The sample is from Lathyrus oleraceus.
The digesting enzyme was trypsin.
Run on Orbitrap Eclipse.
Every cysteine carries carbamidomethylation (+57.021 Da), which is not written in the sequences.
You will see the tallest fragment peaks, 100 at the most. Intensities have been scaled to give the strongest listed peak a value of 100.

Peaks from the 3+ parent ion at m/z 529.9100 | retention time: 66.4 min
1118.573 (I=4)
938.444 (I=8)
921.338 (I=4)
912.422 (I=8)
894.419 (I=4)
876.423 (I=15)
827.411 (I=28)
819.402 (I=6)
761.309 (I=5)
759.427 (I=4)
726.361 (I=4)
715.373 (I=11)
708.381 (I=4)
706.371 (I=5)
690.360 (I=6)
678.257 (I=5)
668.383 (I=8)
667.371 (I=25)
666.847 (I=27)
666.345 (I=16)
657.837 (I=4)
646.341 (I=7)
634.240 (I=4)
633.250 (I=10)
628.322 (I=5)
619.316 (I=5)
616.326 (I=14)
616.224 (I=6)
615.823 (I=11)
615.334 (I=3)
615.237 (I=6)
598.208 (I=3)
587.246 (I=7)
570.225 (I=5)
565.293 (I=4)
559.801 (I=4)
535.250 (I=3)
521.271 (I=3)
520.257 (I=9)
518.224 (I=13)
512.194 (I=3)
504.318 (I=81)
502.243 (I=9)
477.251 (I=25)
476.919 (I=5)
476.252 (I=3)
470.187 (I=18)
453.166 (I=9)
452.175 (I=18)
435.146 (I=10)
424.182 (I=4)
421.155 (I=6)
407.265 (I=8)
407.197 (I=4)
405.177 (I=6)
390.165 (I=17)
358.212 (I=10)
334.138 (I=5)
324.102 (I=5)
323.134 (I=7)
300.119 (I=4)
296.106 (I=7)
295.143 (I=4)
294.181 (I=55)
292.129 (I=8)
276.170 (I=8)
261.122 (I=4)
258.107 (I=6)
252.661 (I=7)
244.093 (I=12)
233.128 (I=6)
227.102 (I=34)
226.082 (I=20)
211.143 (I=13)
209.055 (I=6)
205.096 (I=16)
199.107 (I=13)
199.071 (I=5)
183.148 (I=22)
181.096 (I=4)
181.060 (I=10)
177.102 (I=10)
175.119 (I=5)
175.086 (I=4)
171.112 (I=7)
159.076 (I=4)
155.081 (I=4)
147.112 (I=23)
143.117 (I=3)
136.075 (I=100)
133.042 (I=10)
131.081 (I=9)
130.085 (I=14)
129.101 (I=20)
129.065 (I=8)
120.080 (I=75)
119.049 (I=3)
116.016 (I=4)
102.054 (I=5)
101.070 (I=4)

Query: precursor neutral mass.
The value is 1586.708 Da, the product of (m/z − 1.00728) and 3.

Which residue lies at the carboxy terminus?
Lysine, i.e. K.

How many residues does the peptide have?
Residue count: 12.

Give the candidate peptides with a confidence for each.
{"ENPEYQCYPIFK": "99%"}

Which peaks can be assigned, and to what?
136.075 -> imm Y, 504.318 -> y4, 120.080 -> imm F, 294.181 -> y2, 227.102 -> internal PE, 827.411 -> y6, 147.112 -> y1, 183.148 -> internal PI-CO, 226.082 -> b2-H2O, 129.101 -> y1-H2O, 452.175 -> b4-H2O, 470.187 -> b4, 390.165 -> internal PEY, 130.085 -> y1-NH3, 199.107 -> internal PE-CO, 211.143 -> internal PI, 518.224 -> internal PEYQ, 244.093 -> b2, 358.212 -> internal PIF, 133.042 -> imm C(cam), 633.250 -> b5, 407.265 -> y3, 292.129 -> internal YQ, 276.170 -> y2-H2O, 938.444 -> y7-NH3, 252.661 -> y4++, 296.106 -> internal CY-CO, 323.134 -> b3-H2O, 615.237 -> b5-H2O, 616.224 -> b5-NH3, 421.155 -> internal CYP, 233.128 -> internal YP-CO, 761.309 -> b6, 678.257 -> internal PEYQC, 324.102 -> internal CY, 102.054 -> a1, 261.122 -> internal YP, 921.338 -> b7, 101.070 -> imm Q, 521.271 -> internal YPIF

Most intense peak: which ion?
The peak at m/z 136.075 belongs to imm Y, i.e. the immonium ion of tyrosine.